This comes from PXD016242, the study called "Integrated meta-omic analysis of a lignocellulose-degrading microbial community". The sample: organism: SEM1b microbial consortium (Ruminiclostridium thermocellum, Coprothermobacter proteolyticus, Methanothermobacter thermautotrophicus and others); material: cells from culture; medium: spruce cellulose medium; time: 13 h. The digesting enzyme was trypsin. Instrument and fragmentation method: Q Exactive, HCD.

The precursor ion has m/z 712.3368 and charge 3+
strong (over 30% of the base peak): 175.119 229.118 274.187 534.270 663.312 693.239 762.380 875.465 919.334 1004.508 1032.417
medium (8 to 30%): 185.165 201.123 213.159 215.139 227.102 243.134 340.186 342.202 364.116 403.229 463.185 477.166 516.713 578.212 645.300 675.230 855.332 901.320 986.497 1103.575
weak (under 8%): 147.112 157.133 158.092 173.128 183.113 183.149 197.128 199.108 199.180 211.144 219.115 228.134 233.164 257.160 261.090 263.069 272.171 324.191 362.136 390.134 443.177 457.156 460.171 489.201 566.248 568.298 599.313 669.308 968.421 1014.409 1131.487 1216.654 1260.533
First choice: TDM(ox)VDDPELVELVEMEVR
Posterior probability: 99%
PTMs: oxidation on M3
Chemical formula: C89H147N21O35S2
Monoisotopic mass: 2133.9810 Da
Error: +3.5 ppm
Cleavages seen: 14 of 17
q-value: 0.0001
Precursor neutral mass: 2133.989 Da
Residues the ladder does not order: T1-M3, P7-E8
Identified fragments:
762.38 → y6
663.31 → y5
1004.51 → y8
919.33 → b8
875.47 → y7
534.27 → y4
274.19 → y2
693.24 → b6
229.12 → internal VE
175.12 → y1
1032.42 → b9
364.12 → b3
185.17 → internal LV-CO
201.12 → internal VE-CO
227.10 → internal PE
1103.58 → y9
213.16 → internal LV
215.14 → internal EL-CO
340.19 → internal PEL
342.20 → internal ELV
403.23 → y3
243.13 → internal EL
477.17 → internal DM(ox)VD
463.19 → b4
578.21 → b5
901.32 → b8-H2O
645.30 → y5-H2O
675.23 → b6-H2O
986.50 → y8-H2O
855.33 → b8-CH4SO
1014.41 → b9-H2O
362.14 → internal DM(ox)V
257.16 → y2-NH3
568.30 → internal PELVE
1131.49 → b10
390.13 → internal EME
158.09 → y1-NH3
1216.65 → y10
1260.53 → b11
261.09 → internal EM
968.42 → b9-CH4SO
263.07 → internal DM(ox)
199.11 → internal PE-CO
457.16 → internal DDPE
489.20 → internal VEME
324.19 → internal ELV-H2O